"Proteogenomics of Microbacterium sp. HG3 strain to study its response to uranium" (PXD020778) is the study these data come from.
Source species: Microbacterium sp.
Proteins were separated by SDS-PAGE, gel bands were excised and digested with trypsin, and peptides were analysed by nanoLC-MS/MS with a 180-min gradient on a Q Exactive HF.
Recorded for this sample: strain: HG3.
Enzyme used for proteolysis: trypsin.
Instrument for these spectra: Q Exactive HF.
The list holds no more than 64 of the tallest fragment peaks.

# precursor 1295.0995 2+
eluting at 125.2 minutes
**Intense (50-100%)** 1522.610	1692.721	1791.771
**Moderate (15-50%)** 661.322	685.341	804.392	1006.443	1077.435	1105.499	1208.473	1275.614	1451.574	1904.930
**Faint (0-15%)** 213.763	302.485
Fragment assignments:
ion	m/z
y6	661.322
y10	1077.435
y11	1208.473
y13	1451.574
y14	1522.610
y16	1692.721
y17	1791.771
b6	685.341
Top candidate: LDDLEVLVGLANEMGDEDSAQEAR
Conf.: 90%
Elemental formula: C106H173N29O44S | Mass error: -2.6 ppm | Share of listed intensity explained: 70% | Cleavages seen: 8 of 23 | Measured neutral mass: 2588.184 Da | Residues the ladder does not order: L1-V6, G9-L10, N12-E13, G15-D18, S19-R24